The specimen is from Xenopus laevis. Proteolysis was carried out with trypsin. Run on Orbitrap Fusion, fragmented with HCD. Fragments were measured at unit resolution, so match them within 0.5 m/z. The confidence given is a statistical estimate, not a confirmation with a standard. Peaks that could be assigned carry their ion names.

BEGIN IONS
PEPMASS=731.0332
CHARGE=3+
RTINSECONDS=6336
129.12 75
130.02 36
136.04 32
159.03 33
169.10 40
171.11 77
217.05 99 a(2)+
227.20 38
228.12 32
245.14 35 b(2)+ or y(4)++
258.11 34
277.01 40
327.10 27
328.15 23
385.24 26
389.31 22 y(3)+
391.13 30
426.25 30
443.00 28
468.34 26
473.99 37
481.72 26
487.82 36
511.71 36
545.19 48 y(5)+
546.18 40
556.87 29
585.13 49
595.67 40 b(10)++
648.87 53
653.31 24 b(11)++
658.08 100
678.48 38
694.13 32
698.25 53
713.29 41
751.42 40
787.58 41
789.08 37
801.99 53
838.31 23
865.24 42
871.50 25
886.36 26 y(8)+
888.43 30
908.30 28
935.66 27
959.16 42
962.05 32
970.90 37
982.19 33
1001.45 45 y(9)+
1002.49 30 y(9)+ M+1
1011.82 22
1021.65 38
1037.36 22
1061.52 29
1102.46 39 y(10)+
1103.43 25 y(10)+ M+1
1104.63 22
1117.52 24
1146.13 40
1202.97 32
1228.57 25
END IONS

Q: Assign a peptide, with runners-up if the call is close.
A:
* MIPEDDQIFTDVELGVLEK	99%